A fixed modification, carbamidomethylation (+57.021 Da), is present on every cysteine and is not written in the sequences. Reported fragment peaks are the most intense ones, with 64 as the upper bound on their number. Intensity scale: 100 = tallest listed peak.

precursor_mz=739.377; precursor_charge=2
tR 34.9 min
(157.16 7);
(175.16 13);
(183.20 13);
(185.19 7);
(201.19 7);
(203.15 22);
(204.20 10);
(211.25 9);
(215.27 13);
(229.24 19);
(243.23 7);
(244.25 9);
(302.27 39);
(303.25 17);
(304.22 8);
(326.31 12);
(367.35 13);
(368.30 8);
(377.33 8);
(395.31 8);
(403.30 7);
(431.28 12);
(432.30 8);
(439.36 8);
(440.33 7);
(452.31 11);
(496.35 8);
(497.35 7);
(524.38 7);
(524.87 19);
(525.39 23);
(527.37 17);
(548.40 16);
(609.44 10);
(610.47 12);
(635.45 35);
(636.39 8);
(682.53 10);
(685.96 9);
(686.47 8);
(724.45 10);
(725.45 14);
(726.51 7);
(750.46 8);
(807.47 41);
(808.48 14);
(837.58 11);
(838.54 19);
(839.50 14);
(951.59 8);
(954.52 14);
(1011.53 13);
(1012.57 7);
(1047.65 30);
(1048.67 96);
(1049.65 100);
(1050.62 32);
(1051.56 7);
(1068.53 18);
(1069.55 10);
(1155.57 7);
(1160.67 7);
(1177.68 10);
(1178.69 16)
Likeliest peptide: SDVEPILDLEYGK (confidence 90%)
Monoisotopic mass: 1476.7348 Da
Share of listed intensity explained: 19%
Bond coverage: 8 of 12
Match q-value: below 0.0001
Organism: Nitrosopumilus maritimus
Precursor neutral mass: 1476.739 Da
Peak annotations: 367.35 y3, 496.35 y4, 609.44 y5, 724.45 y6, 837.58 y7, 1047.65 y9, 524.38 y9++, 203.15 b2, 302.27 b3, 431.28 b4, 185.19 b2-H2O, 175.16 a2, 403.30 a4

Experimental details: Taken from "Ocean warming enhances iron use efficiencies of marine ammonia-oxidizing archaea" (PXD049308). The sample originates from Nitrosopumilus maritimus SCM1. Recorded for this sample: strain: SCM1; material: whole cells; medium: trace metal clean medium with 1 mM ammonia. The digesting enzyme was trypsin. The instrument used was Orbitrap Fusion. Fragment tolerance: 0.5 m/z.